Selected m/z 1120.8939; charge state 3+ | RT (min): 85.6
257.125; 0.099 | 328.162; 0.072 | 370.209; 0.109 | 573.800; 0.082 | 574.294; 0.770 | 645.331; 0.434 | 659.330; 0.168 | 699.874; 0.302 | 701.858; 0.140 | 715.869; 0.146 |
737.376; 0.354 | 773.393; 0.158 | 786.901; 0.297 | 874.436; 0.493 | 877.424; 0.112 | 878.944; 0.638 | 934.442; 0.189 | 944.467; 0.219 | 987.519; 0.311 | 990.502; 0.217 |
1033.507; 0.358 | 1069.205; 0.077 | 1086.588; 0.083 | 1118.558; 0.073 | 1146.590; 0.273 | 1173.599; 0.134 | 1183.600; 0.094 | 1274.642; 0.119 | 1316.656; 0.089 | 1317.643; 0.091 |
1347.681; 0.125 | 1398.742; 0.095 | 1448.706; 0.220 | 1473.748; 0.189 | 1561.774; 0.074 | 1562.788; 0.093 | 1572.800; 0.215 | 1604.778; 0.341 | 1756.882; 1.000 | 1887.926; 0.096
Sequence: [Carbamyl]-LPNHDTNVVIQQAMPSPQSSSVITQAPSTNR
Est. probability: 0.99
Mods: carbamylation on the N-terminus
Calculated monoisotopic mass: 3359.6528 Da
Error: +2.1 ppm
Cleavages seen: 15 of 30
Source protein: Cyclic AMP-responsive element-binding protein 5 (CREB5, Q02930)
Species: Homo sapiens
Neutral mass: 3359.660 Da
Stretches of unproven order: L1-V8, P15-S16, P17-Q18, P27-R31
Explained peaks:
257.125; 0.099 int. QQ | 328.162; 0.072 int. QQA | 370.209; 0.109 int. IQQ | 573.800; 0.082 b10++ | 574.294; 0.770 y5+ | 645.331; 0.434 y6+ | 659.330; 0.168 unknown | 699.874; 0.302 unknown | 701.858; 0.140 b12++ | 715.869; 0.146 unknown |
737.376; 0.354 b13++ | 773.393; 0.158 y7+ | 786.901; 0.297 y15++ | 874.436; 0.493 y8+ | 877.424; 0.112 unknown | 878.944; 0.638 y17++ | 934.442; 0.189 b8+ | 944.467; 0.219 y18++ | 987.519; 0.311 y9+ | 990.502; 0.217 unknown |
1033.507; 0.358 b9+ | 1069.205; 0.077 unknown | 1086.588; 0.083 y10+ | 1118.558; 0.073 unknown | 1146.590; 0.273 b10+ | 1173.599; 0.134 unknown | 1183.600; 0.094 unknown | 1274.642; 0.119 b11+ | 1316.656; 0.089 unknown | 1317.643; 0.091 unknown |
1347.681; 0.125 y13+ | 1398.742; 0.095 unknown | 1448.706; 0.220 unknown | 1473.748; 0.189 b13+ | 1561.774; 0.074 unknown | 1562.788; 0.093 unknown | 1572.800; 0.215 y15+ | 1604.778; 0.341 b14+ | 1756.882; 1.000 y17+ | 1887.926; 0.096 y18+

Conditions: The biological material was derived from Homo sapiens. Experimental condition: strain: U2OS; treatment: hydroxyurea; time: 2 h; extract: His10-SUMO-2 conjugate purification (denaturing). Digestion: trypsin. Ion dissociation was performed by HCD.